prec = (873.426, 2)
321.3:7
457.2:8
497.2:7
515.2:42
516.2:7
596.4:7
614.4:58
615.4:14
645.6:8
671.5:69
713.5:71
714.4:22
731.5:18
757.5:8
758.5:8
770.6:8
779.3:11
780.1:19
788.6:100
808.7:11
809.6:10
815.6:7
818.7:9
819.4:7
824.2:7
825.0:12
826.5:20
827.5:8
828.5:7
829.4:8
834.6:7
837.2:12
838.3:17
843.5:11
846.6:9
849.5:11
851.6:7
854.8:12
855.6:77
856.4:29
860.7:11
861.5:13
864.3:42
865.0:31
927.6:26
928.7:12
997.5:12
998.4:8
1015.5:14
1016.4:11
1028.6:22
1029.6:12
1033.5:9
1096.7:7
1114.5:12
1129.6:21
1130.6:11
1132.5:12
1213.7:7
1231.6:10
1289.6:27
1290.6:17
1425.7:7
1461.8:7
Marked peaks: [(321.3, "y3"), (515.2, "y5"), (614.4, "y6"), (713.5, "y7"), (826.5, "y8"), (927.6, "y9"), (1028.6, "y10"), (1129.6, "y11"), (1289.6, "y12"), (645.6, "y12^2"), (1461.8, "y14"), (731.5, "y14^2"), (788.6, "y15^2"), (457.2, "b5"), (819.4, "b8"), (1033.5, "b10"), (1132.5, "b11"), (1231.6, "b12"), (1425.7, "b14"), (497.2, "y5-H2O"), (596.4, "y6-H2O"), (1015.5, "b10-H2O"), (1114.5, "b11-H2O"), (1213.7, "b12-H2O"), (864.3, "p-H2O^2"), (516.2, "y5 isotope"), (615.4, "y6 isotope"), (714.4, "y7 isotope"), (827.5, "y8 isotope"), (928.7, "y9 isotope"), (1029.6, "y10 isotope"), (1130.6, "y11 isotope"), (1290.6, "y12 isotope")]
Sequence: AVNGDC(cam)TTTIVVGHSSK
Match probability: 0.99
PTMs: carbamidomethylation on C6
Formula: C71H120N22O27S
Intensity explained: 58%
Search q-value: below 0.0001

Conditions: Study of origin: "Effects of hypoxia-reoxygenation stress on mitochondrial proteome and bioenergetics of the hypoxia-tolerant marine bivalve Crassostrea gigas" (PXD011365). The sample originates from Magallana gigas. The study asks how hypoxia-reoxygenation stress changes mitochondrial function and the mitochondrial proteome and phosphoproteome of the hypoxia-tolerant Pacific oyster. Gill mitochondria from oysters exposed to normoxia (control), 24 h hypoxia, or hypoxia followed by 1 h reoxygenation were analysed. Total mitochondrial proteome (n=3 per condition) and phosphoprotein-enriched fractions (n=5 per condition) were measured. Experimental condition: material: gill mitochondria; extract: phosphoprotein-enriched mitochondrial proteins. The proteins underwent trypsin digestion. Fragments were measured at unit resolution, so match them within 0.5 m/z.